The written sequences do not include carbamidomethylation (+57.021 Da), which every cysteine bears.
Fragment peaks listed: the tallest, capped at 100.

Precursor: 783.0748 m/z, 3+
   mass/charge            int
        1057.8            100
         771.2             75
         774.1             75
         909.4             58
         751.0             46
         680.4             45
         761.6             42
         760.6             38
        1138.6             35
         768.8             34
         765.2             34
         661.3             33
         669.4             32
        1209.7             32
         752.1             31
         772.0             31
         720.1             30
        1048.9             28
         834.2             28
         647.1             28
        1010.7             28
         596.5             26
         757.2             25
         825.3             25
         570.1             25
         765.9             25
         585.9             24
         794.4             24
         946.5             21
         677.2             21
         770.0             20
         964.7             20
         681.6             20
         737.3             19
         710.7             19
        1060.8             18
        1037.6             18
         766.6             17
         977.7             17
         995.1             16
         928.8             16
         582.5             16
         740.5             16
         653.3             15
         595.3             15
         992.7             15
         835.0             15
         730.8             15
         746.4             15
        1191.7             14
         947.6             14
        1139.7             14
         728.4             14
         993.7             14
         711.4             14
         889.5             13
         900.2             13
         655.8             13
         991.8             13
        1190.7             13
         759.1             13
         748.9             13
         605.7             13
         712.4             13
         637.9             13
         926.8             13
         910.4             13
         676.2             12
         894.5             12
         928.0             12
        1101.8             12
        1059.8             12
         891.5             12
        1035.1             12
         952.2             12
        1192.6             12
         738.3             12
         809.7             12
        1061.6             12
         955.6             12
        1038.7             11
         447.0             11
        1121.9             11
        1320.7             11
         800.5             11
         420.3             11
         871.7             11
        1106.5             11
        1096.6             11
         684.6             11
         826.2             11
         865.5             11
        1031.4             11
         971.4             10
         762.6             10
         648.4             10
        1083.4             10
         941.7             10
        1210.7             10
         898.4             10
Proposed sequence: KPAILLSSSIQATQDNPYGESK
Reliability: confident
PTMs: none | Elemental formula: C102H167N27O36 | Calculated mass: 2346.2067 Da | Precursor error: -1.8 ppm | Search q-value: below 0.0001 | Protein: Capsular polysaccharide synthesis enzyme CapF (capF, A0A0H3KDF0) | Protein positions: 86-107 | Organism: Staphylococcus aureus | Neutral mass: 2346.203 Da
Fragment annotation:
- y4, 420.3
- b11++ or y10++, 570.1
- b12++ or y11++, 605.7
- y12++, 669.4
- y6, 680.4
- b14++, 720.1
- y7, 794.4
- y8, 909.4
- y8 13C, 910.4
- b18++, 964.7
- b10, 1010.7
- y9, 1037.6
- y9 13C, 1038.7
- b20++, 1057.8
- y10, 1138.6
- y10 13C, 1139.7
- b12 or y11, 1209.7

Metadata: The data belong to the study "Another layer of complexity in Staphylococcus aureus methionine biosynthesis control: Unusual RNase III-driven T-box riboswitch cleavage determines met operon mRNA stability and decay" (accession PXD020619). Organism: Staphylococcus aureus subsp. aureus str. Newman. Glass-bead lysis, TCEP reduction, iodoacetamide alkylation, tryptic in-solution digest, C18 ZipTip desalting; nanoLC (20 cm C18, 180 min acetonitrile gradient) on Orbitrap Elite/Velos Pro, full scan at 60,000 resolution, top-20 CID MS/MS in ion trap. Experimental condition: strain: Newman; material: cells; medium: chemically defined medium without methionine; treatment: methionine addition after methionine deprivation; dose: 10 mM methionine; time: 60 min after methionine addition; method: Orbitrap Elite, label-free. The protease here was trypsin. The technique used to fragment the peptides was CID. The fragment scans are low resolution (about ±0.5 m/z).